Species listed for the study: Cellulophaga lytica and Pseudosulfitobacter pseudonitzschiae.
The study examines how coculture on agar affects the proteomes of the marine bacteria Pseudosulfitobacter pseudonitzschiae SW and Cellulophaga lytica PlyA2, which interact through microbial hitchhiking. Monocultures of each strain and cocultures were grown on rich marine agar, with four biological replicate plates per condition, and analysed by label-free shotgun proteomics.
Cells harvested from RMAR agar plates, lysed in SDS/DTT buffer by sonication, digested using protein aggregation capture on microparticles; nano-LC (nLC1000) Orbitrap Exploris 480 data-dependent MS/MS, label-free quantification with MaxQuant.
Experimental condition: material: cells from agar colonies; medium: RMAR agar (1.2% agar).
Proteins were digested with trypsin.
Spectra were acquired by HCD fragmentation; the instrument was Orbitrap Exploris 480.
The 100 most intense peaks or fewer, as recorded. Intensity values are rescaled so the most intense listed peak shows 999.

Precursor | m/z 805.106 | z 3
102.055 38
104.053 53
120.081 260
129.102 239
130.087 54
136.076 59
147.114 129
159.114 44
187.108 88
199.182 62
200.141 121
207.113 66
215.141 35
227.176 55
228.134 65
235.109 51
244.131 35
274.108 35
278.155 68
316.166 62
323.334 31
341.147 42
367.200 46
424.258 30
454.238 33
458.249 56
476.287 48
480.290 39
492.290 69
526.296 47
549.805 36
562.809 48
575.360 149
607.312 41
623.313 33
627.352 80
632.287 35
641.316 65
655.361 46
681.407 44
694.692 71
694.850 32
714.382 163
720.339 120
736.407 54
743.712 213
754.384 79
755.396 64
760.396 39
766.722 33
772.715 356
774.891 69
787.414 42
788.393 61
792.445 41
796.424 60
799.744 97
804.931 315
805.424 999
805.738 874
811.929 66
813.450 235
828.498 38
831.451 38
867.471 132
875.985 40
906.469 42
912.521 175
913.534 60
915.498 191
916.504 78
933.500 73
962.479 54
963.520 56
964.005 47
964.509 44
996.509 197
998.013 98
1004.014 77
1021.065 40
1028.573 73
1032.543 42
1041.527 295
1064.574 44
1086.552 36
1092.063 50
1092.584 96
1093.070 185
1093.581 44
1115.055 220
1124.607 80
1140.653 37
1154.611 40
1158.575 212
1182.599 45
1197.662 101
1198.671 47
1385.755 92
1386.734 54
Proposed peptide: FSLKVPNEISTGDLVVSFLGYK
Confidence in the match: firm
Alternatives: n/a
Chemical formula: C113H177N25O33; Calculated monoisotopic mass: 2412.2941 Da; Cleavages seen: 15 of 21; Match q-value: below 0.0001; Residues whose order the peaks leave open: F1-S2, L3-K4, P6-E8, S10-T11, G20-Y21
Peaks accounted for: 147.114 y1, 367.200 y3, 480.290 y4, 627.352 y5, 714.382 y6, 813.450 y7, 912.521 y8, 1140.653 y10, 1197.662 y11, 1385.755 y13, 235.109 b2, 476.287 b4, 575.360 b5, 915.498 b8, 458.249 b8++, 1028.573 b9, 694.850 b13++, 129.102 y1-H2O, 130.087 y1-NH3, 796.424 y7-NH3, 1124.607 y21-H2O++, 549.805 b10-NH3++, 207.113 a2, 341.147 internal-PNE, 102.055 E immonium, 120.081 F immonium, 136.076 Y immonium, 916.504 b8 13C, 1198.671 y11 13C
Further peaks fit a co-eluting peptide: VSFSEDKIAENAKELFDTLMK, charge 3, m/z 805.74; its peaks: 187.108 b2, 278.155 y2, 492.290 y4, 607.312 y5, 754.384 y6, 867.471 y7, 996.509 y8